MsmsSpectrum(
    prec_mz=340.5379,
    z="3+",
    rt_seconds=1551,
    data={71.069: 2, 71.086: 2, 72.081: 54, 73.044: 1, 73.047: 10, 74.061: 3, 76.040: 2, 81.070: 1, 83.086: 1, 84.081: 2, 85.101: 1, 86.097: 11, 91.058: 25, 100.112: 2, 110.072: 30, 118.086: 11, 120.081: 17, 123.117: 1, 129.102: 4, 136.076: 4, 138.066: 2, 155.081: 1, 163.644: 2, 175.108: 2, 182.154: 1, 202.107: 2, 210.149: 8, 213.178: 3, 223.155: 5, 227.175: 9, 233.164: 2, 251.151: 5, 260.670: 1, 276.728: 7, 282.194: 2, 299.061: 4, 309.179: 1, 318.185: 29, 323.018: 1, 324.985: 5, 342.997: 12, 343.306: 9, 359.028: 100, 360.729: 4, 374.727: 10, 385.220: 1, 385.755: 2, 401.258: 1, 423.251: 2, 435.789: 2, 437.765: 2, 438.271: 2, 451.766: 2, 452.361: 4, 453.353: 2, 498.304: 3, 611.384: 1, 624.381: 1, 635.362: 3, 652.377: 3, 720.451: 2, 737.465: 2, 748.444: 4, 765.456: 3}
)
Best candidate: HLLRDLPGV (firm, 99%)
Modified residues: none; Precursor error: -0.5 ppm; Intensity explained: 39%; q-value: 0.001; Protein: DNA-binding protein SMUBP-2 (IGHMBP2, P38935); Location: 470-478
Annotation: immonium V 72.081, immonium H 110.072, b5 2+ 318.185, immonium L/I 86.097, y1 118.086, b6 2+ 374.727, a2 223.155, b2 251.151, b6 748.444, b5 635.362, int LLRD 498.304, a6 720.451, b7 2+ 423.251, y2 175.108, b8 2+ 451.766, b4 2+ 260.670, int LRD 385.220, b5-H2O 2+ 309.179

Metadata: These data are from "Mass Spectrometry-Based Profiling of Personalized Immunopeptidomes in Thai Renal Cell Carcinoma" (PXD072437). The sample under study is from Homo sapiens. Sample conditions: material: kidney tumour tissue; clinical group: renal cell carcinoma; extract: HLA class I immunopeptides (W6/32 immunoprecipitation); fraction: 4. The workflow contained no protease digestion step. What were the spectra measured on? Q Exactive HF.